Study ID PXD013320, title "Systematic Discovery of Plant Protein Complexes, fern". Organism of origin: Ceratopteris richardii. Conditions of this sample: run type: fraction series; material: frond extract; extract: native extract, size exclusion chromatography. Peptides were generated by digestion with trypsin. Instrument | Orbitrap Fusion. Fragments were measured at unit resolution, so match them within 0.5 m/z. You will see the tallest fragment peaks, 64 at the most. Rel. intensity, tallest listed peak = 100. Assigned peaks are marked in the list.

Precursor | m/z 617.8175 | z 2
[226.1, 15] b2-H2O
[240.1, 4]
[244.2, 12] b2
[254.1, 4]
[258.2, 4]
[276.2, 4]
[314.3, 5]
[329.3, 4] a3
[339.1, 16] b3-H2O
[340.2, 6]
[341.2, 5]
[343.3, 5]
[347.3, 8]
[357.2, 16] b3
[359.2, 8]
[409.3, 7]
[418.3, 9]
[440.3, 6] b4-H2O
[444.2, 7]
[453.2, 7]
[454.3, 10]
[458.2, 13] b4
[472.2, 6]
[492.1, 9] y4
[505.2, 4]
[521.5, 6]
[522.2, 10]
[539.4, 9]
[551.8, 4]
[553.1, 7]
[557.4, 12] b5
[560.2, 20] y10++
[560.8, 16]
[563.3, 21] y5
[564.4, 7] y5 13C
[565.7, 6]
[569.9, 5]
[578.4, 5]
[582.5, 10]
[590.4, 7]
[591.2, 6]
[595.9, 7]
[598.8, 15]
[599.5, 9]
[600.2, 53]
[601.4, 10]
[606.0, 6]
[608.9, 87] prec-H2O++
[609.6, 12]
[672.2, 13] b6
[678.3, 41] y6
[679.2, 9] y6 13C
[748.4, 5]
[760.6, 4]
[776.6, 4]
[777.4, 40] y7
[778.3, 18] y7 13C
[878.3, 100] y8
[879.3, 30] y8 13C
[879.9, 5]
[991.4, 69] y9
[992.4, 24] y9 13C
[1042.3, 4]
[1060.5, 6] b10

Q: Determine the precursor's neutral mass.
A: Mass (neutral) 1233.620 Da, computed as (m/z − 1.00728) × 2.

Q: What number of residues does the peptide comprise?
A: Its length is 11 residues.

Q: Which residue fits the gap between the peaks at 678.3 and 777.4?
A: The difference is 99.1, which corresponds to valine (V), residue mass 99.1.

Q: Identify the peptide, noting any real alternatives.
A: DKLTVDATTDR, probability 0.99

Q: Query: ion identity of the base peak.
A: m/z 878.3 is y8: the last 8 residues (TVDATTDR), charge 1+.

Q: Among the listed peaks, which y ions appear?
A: y4, y5, y6, y7, y8, y9 and y10.

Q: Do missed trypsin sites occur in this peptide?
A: 1 (after K2).

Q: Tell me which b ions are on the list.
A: b2, b3, b4, b5, b6 and b10.